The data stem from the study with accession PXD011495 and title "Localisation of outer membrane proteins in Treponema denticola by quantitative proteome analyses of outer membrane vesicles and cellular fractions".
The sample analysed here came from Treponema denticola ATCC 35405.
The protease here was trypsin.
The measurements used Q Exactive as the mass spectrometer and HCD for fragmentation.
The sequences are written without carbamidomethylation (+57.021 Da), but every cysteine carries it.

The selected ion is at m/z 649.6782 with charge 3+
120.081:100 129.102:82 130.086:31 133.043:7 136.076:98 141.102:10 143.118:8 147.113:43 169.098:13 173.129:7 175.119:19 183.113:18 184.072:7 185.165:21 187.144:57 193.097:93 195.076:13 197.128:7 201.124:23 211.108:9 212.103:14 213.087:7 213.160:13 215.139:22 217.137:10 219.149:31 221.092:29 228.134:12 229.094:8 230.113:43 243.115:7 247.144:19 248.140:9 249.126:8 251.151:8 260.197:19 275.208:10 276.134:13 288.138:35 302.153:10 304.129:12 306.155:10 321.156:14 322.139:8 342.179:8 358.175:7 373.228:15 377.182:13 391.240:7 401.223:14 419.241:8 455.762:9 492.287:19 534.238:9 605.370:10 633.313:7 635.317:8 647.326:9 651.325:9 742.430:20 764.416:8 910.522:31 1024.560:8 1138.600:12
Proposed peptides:
1. GYTQFVINNPAHITMLK, 99%
Elemental formula: C89H139N23O24S
Precursor mass error: +2.2 ppm
Source protein: Peptidase, U32 family (TDE_0071, Q73RL7)
Species: Treponema denticola
Precursor neutral mass: 1946.013 Da
Residues whose order the peaks leave open: G1-Y2, Q4-I7, P10-A11
Fragment assignments:
  147.11 y1
  260.20 y2
  391.24 y3
  492.29 y4
  605.37 y5
  742.43 y6
  910.52 y8
  455.76 y8^2+
  1024.56 y9
  1138.60 y10
  221.09 b2
  322.14 b3
  129.10 y1-18
  130.09 y1-17
  373.23 y3-18
  304.13 b3-18
  193.10 a2
  141.10 internal PA-28
  169.10 internal PA
  185.17 internal VI-28
  187.14 internal IT-28
  197.13 internal IT-18
  212.10 internal NP
  213.16 internal VI
  215.14 internal IT
  219.15 internal FV-28
  228.13 internal IN
  229.09 internal NN
  230.11 internal TQ
  247.14 internal FV
  248.14 internal QF-28
  251.15 internal HI
  276.13 internal QF
  306.16 internal PAH
  342.18 internal INN
  377.18 internal TQF
  419.24 internal PAHI
  651.33 internal PAHITM
  120.08 imm F
  136.08 imm Y